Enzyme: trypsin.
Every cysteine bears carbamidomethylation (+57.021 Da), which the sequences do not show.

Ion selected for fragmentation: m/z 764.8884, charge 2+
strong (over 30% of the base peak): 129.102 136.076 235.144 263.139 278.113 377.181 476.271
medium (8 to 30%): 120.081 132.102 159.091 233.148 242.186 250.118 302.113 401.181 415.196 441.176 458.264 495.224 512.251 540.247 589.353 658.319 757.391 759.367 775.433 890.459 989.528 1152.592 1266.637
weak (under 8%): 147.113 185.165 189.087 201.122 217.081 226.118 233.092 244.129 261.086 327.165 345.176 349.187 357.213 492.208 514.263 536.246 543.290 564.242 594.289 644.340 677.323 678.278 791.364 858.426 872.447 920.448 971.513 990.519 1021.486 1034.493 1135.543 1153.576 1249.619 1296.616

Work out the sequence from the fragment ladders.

At charge 2+, a precursor m/z of 764.8884 gives a neutral mass of 1527.762 Da.

We read the y series from the C-terminus, starting from water plus a proton (19.018):
y1 132.102: +113.084 = L/I
y2 233.148: +101.046 = T
y4 476.271: +243.123 = possibly D + K, or R + S (order not shown)
y5 589.353: +113.082 = L/I
y6 775.433: +186.080 = W
y7 890.459: +115.026 = D
y8 989.528: +99.069 = V
y9 1152.592: +163.064 = Y
y10 1266.637: +114.045 = N
Between the last y ion and the whole peptide (MH+): 262.13 = possibly V + Y (order not shown)

b series, N-terminal residue first, counted from a proton (1.007):
b2 263.139: +262.132 = possibly V + Y (order not shown)
b3 377.181: +114.042 = N
b4 540.247: +163.066 = Y
b? 1296.616: +756.369 = an unresolved gap
Delta mass, final b ion to full peptide (MH+ minus water): 214.14 = possibly L/I + T (order not shown)

So far the sequence reads (262.132 Da)NYVDWL(243.123 Da)TL, with masses in place of the unread parts. Mass does not tell L from I, so L stands for either.

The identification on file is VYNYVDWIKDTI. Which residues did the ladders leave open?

- VY: calculated 262.132, observed 262.132
- KD: calculated 243.122, observed 243.123
Its calculated mass is 1527.761 Da, and the precursor gives 1527.762.

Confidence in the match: 99%
Peak annotations: y_1 132.102; y_2 233.148; y_4 476.271; y_5 589.353; y_6 775.433; y_7 890.459; y_8 989.528; y_9 1152.592; y_10 1266.637; b_2 263.139; b_3 377.181; b_4 540.247; b_10 1296.616; y_4-H2O 458.264; y_7-H2O 872.447; y_8-H2O 971.513; y_10-NH3 1249.619; a_2 235.144; a_3 349.187; a_4 512.251; int. DT-CO 189.087; int. DT 217.081; int. IK 242.186; int. KD 244.129; int. YN-CO 250.118; int. YN 278.113; int. DW 302.113; int. KDT-H2O 327.165; int. KDT 345.176; int. IKD 357.213; int. VDW 401.181; int. DWI 415.196; int. YNY 441.176; int. NYVD 492.208; int. VDWI 514.263; int. DWIK 543.290; int. YVDW 564.242; imm(Y) 136.076; imm(W) 159.091